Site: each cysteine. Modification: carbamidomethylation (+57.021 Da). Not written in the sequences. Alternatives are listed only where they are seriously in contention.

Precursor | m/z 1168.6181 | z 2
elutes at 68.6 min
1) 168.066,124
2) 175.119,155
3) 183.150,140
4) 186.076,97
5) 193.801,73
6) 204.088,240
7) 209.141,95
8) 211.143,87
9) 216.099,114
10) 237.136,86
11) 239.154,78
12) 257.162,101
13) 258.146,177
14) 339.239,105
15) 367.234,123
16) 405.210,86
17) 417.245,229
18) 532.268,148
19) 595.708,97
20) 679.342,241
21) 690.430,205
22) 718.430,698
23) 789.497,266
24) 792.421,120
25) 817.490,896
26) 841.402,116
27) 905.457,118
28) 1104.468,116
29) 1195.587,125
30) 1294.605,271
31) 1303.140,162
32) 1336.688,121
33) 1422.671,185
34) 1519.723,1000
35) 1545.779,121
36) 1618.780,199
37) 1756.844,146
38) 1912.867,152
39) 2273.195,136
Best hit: VGPITLHVPSGEELDIFDAAQK (fairly high, 90%)
Modifications: none
Chemical formula: C105H166N26O34
Theoretical neutral mass: 2335.2060 Da
Precursor mass error: +6.7 ppm
Share of listed intensity explained: 66%
Neutral mass: 2335.222 Da
Residues the ladder does not order: V1-I4, T5-H7, S10-D15, A19-K22
Marked peaks:
y14	1519.723
b8	817.490
b7	718.430
a8	789.497
y6	679.342
y4	417.245
a7	690.430
y15	1618.780
y13	1422.671
y2-17	258.146
y5	532.268
int(PI-28)	183.150
b4	367.234
y7	792.421
a4	339.239
y2-18	257.162
int(HV-28)	209.141
int(PI)	211.143
int(HV)	237.136

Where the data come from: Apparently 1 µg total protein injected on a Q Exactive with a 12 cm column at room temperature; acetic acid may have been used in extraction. The sample was digested using trypsin. The spectra were recorded with HCD fragmentation.